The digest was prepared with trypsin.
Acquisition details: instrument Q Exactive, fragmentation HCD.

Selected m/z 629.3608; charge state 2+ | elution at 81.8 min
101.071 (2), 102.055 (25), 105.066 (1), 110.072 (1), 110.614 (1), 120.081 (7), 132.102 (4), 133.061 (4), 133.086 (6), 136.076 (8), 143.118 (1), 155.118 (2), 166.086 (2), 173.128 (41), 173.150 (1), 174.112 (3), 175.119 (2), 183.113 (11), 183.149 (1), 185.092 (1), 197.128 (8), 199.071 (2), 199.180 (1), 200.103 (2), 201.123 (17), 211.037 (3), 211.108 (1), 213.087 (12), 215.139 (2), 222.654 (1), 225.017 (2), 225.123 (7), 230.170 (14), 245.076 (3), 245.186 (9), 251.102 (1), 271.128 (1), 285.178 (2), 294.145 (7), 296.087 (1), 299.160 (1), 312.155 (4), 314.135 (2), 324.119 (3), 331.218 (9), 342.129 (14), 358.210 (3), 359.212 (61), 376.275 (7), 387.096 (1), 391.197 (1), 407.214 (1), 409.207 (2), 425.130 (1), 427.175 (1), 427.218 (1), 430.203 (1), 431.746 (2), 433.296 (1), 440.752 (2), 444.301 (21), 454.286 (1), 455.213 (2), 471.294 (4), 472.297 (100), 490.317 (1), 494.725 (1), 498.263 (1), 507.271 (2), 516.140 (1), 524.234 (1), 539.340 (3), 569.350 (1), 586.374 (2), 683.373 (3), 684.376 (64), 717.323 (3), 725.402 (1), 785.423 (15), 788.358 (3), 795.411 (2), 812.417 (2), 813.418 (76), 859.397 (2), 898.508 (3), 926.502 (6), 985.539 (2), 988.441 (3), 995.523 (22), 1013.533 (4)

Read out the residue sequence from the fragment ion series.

Converting the precursor at m/z 629.3608 (2+) to neutral mass gives 1256.707 Da.

b series | from N-terminus | start H+ (1.007):
b1 359.212: +358.205 = E with the terminal +229.16
b2 472.297: +113.085 = L/I
b3 569.350: +97.053 = P
b4 684.376: +115.026 = D
b5 813.418: +129.042 = E
b6 926.502: +113.084 = L/I
b7 1013.533: +87.031 = S
Remainder from the last b ion to MH+ minus water: 226.17 = a mass that would fit L/I + L/I

These singly charged ions give only part of the sequence: [+229.1629]-ELPDELS(226.17 Da). Leu and Ile weigh the same, so both are written L.

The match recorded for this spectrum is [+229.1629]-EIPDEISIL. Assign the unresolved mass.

226.17 = IL (calculated 226.168)
Its calculated mass is 1256.707 Da, and the precursor gives 1256.707.

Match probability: 0.99
Peak annotations:
* 472.297 = b(2)
* 813.418 = b(5)
* 684.376 = b(4)
* 359.212 = b(1)
* 173.128 = int(IS-CO)
* 102.055 = imm(E)
* 995.523 = b(7)-H2O
* 444.301 = a(2)
* 201.123 = int(IS)
* 785.423 = a(5)
* 342.129 = int(PDE)
* 230.170 = tag ion
* 213.087 = int(PD)
* 183.113 = int(IS-H2O)
* 245.186 = y(2)
* 331.218 = a(1)
* 926.502 = b(6)
* 1013.533 = b(7)
* 132.102 = y(1)
* 324.119 = int(PDE-H2O)
* 245.076 = int(DE)
* 898.508 = a(6)
* 795.411 = b(5)-H2O
* 985.539 = a(7)
* 455.213 = int(IPDE)
* 569.350 = b(3)
* 454.286 = b(2)-H2O
* 185.092 = int(PD-CO)